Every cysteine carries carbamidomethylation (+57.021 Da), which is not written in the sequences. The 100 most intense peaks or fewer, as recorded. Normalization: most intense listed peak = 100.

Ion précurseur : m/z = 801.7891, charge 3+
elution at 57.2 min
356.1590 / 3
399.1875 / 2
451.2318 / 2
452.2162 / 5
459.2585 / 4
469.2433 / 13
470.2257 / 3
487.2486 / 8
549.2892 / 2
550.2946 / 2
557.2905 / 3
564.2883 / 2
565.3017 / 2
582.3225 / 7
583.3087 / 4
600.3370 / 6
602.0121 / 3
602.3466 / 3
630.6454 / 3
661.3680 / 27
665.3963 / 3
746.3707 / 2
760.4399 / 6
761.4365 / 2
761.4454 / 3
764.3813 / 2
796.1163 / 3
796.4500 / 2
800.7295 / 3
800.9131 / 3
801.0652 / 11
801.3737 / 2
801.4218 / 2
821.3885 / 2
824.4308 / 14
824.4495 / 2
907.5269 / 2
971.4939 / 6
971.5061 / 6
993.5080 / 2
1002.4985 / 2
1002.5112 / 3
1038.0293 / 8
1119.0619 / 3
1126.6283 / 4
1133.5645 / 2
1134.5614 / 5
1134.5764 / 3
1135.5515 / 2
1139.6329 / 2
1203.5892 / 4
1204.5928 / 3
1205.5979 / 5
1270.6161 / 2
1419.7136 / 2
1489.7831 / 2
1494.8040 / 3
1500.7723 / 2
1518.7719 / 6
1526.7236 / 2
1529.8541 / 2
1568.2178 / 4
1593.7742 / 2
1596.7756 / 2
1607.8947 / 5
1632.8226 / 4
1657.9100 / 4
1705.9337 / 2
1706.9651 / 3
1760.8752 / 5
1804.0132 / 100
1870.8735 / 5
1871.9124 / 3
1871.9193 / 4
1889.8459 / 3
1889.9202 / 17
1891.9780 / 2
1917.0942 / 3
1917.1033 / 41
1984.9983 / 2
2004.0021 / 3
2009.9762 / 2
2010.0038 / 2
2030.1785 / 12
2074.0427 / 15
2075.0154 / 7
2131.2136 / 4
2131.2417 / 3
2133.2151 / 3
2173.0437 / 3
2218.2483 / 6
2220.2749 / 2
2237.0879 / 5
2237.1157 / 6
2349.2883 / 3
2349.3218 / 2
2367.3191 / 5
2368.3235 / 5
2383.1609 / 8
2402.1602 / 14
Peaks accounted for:
760.44  y_6+
1139.63  y_9+ +ELH
1494.80  y_12+ +NQI
1607.89  y_13+ +I
1706.97  y_14+ +V
1804.01  y_15+ +P
1917.09  y_16+ +I
2030.18  y_17+ +I
2131.21  y_18+ +T
2218.25  y_19+ +S
487.25  b_5+
600.34  b_6+ +I
356.16  b_4-H2O+
469.24  b_5-H2O+
470.23  b_5-NH3+
582.32  b_6-H2O+
583.31  b_6-NH3+
459.26  a_5+
796.12  precursor-NH3+++
665.40  internal-PVINQI
761.44  y_6+ iso1
761.45  y_6+ iso1
796.45  precursor-NH3+++ iso1
Proposed sequence: ANSTIIPVINQIELHPLFQQK
Estimated confidence: 0.99
Modifications: none
Elemental formula: C110H179N29O31
Calculated mass: 2402.3322 Da
Matched intensity: 36%
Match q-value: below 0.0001
From protein: Aldo/keto reductase (D1632_15010, A0A3M7L7Y7)
Residues: 155-175
Organism: Chryseobacterium nematophagum
Observed mass: 2402.345 Da
Another precursor seems to contribute: EGIHAQQKEPMIGVNQELAYFYPELFR, charge 4, m/z 802.66; its peaks: y_5+ 661.37, y_6+ 824.43, y_7+ 971.49, y_8+ 1134.56, y_9+ 1205.60, b_14+ 1518.77, b_15+ 1632.82, b_16+ 1760.88, b_17+ 1889.92, b_19+ 2074.04, b_20+ 2237.09

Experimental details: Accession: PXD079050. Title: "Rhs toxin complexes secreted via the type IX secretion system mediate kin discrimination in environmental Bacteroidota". Organism(s): Chryseobacterium nematophagum. Peptides were generated by digestion with trypsin. Tandem mass spectra were obtained on timsTOF HT.